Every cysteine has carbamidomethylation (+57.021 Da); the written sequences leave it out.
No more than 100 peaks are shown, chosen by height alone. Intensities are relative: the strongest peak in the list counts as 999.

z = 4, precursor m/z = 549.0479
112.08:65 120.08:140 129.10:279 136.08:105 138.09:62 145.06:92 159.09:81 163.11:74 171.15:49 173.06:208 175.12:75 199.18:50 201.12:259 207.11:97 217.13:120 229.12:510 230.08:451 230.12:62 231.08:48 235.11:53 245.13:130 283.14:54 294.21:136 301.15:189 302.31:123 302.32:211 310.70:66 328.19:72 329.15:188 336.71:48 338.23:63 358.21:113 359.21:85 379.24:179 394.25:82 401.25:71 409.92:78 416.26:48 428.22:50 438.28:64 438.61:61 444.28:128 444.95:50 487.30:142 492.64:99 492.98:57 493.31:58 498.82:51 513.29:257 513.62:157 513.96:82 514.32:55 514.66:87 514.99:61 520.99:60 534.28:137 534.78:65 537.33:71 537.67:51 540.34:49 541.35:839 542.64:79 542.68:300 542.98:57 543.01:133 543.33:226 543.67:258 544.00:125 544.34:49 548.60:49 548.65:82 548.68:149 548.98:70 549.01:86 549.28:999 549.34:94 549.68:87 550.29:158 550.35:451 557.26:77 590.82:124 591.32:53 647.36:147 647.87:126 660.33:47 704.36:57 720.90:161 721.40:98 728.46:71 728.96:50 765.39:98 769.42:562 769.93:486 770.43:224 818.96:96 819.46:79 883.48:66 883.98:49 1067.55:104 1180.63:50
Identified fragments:
m/z 175.12: y1 +R
m/z 359.21: y3 +PS
m/z 487.30: y4 +K
m/z 765.39: y6 +YD
m/z 1067.55: y9 +SSK
m/z 534.28: y9 2+
m/z 1180.63: y10 +L
m/z 590.82: y10 2+
m/z 647.36: y11 2+ +L
m/z 720.90: y12 2+ +F
m/z 769.42: y13 2+ +P
m/z 513.29: y13 3+
m/z 818.96: y14 2+ +V
m/z 883.48: y15 2+ +E
m/z 173.06: b2 +N(deam)G
m/z 230.08: b3 +G
m/z 329.15: b4 +V
m/z 428.22: b5 +V
m/z 557.26: b6 +E
m/z 145.06: a2
m/z 301.15: a4
m/z 328.19: internal VVE
m/z 358.21: internal PFL
m/z 120.08: F immonium
m/z 136.08: Y immonium
m/z 231.08: b3 isotope
m/z 513.62: y13 3+ isotope
m/z 513.96: y13 3+ 2nd isotope
m/z 534.78: y9 2+ isotope
m/z 591.32: y10 2+ isotope
m/z 647.87: y11 2+ isotope
m/z 721.40: y12 2+ isotope
m/z 769.93: y13 2+ isotope
m/z 770.43: y13 2+ 2nd isotope
m/z 819.46: y14 2+ isotope
m/z 883.98: y15 2+ isotope
Sequence: N(deam)GGVVEVPFLLSSKYDKPSR
Est. probability: 0.98
Modified residues: deamidation on N1; Molecular formula: C99H157N25O31; Mass error: +6.7 ppm; Bond coverage: 14 of 19; Measured neutral mass: 2192.162 Da; Residues whose order the peaks leave open: N1-G2, S12-K14, Y15-D16, P18-S19

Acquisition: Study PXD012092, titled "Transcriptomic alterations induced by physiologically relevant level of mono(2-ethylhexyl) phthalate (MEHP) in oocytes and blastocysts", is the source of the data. This one is from Bos taurus. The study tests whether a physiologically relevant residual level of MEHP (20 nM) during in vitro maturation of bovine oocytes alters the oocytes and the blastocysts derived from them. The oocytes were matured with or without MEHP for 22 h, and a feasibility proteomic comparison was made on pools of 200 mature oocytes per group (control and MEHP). Pooled oocytes lysed in 8 M urea, reduced, alkylated, trypsin digested, desalted on Oasis HLB; nanoAcquity UPLC with a T3 HSS C18 column and a 155 min gradient; Q Exactive HF, DDA Top20. Conditions of this sample: material: in vitro matured oocytes (pool of 200). The digestion used trypsin.